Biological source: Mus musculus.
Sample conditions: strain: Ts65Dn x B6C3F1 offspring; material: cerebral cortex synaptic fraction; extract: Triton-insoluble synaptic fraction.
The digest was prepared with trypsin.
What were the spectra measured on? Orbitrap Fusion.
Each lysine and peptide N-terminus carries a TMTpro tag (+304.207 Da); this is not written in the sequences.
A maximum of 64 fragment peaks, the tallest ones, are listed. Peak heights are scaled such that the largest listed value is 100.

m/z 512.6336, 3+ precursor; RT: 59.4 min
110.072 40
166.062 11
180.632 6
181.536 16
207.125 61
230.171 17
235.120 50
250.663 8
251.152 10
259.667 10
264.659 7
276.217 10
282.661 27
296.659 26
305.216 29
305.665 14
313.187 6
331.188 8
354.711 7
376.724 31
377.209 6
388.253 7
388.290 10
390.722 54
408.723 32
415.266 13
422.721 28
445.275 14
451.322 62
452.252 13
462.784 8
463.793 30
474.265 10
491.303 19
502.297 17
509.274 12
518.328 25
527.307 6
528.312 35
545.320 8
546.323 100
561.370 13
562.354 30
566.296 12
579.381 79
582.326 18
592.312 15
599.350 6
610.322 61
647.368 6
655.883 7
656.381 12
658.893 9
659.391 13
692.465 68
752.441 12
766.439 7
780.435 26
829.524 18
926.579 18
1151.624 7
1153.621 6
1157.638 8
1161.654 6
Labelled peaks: y1+ +K 451.322, y2+ +Q 579.381, y3+ +L 692.465, y4+ +H 829.524, y4++ 415.266, y5+ +P 926.579, y5++ 463.793, b1+ +M(ox) 452.252, b2+ +G 509.274, b3+ +T 610.322, b5++ +PH 422.721, y2-H2O+ 561.370, y2-NH3+ 562.354, b2-CH4SO+ 445.275, b3-CH4SO+ 546.323, b3-H2O+ 592.312, b5-CH4SO+ 780.435, a3+ 582.326, precursor-CH4SO+++ 491.303, imm(H) 110.072, intact tag 305.216
Assignment: M(ox)GTPHLQK, probability 0.99
Modified residues: oxidation on M1
Elemental formula: C55[13C]14H116N14[15N]4O18S
Calculated mass: 1534.8787 Da
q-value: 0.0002
Precursor neutral mass: 1534.879 Da